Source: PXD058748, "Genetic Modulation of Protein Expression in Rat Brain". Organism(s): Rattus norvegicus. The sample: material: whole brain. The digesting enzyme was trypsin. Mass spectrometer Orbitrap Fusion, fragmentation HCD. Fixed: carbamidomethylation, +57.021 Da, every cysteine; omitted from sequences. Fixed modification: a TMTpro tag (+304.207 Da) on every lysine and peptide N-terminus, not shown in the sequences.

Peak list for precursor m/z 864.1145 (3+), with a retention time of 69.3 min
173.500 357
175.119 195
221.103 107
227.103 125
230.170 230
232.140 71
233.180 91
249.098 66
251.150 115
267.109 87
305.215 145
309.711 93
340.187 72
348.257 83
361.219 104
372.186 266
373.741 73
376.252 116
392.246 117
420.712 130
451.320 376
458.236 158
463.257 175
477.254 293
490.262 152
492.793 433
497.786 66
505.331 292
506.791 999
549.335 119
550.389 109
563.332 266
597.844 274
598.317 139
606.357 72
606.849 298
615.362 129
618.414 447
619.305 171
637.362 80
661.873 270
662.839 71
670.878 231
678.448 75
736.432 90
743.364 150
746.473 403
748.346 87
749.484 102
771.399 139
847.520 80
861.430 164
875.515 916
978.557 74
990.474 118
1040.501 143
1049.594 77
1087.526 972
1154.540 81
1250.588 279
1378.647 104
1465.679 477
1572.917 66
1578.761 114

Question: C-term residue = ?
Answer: It is arginine (R).

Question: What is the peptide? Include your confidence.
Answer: SLLQEHLSQYPEIEEEVSR
Conf.: very strong, 99%
Also possible: none

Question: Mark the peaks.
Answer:
y(1) 175.119
y(3) 361.219
y(4) 490.262
y(5) 619.305
y(6) 748.346
y(7) 861.430
y(8) 990.474
y(9) 1087.526
y(10) 1250.588
y(11) 1378.647
y(12) 1465.679
y(13) 1578.761
b(1) 392.246
b(2) 505.331
b(3) 618.414
b(4) 746.473
b(5) 875.515
b(6) 2+ 506.791
b(7) 2+ 563.332
b(8) 2+ 606.849
b(9) 2+ 670.878
b(6)-H2O 2+ 497.786
b(8)-H2O 2+ 597.844
b(9)-H2O 2+ 661.873
a(5) 847.520
internal PE 227.103
internal EH-H2O 249.098
internal HL 251.150
internal EH 267.109
internal PEI 340.187
whole tag 305.215
Likely interfering peptide: EHGDPLIEELNPGDALEPEGR, 3+, precursor 864.44. Ions: y(2) 232.140, y(4) 458.236, b(4) 743.364, y(7) 771.399, y(10) 1040.501, y(11) 1154.540